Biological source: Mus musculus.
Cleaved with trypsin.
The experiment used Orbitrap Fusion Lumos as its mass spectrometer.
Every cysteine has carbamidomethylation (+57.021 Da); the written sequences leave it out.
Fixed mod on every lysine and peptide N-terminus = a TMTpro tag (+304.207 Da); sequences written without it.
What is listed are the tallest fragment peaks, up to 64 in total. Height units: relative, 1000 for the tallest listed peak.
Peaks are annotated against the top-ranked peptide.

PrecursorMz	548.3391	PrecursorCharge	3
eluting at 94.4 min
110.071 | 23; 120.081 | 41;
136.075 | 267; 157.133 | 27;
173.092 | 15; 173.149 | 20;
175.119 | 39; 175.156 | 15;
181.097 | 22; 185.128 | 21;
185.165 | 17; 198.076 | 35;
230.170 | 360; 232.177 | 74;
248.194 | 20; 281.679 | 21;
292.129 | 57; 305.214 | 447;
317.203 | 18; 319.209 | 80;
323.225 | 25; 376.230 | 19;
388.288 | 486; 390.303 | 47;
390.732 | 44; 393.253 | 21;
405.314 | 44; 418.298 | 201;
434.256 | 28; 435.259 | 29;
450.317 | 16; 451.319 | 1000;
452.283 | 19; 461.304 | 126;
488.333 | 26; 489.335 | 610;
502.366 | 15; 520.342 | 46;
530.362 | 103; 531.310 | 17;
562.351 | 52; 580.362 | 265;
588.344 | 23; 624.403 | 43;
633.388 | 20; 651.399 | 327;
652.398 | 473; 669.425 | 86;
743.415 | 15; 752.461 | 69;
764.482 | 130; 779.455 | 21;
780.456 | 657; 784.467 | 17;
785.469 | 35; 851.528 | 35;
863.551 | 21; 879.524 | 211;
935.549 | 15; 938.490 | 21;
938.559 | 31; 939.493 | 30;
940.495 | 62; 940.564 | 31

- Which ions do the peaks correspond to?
  451.319 y1 +K, 580.362 y2 +E, 651.399 y3 +A, 764.482 y4 +L, 863.551 y5 +V, 418.298 b1 +L, 489.335 b2 +A, 652.398 b3 +Y, 780.456 b4 +Q, 879.524 b5 +V, 562.351 y2-H2O, 281.679 y2-H2O 2+, 633.388 y3-H2O, 390.303 a1, 624.403 a3, 752.461 a4, 851.528 a5, 157.133 internal LA-CO, 185.128 internal LA, 292.129 internal YQ, 136.075 immonium Y, 305.214 tag ion

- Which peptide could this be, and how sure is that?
  LAYQVLAEK - 99%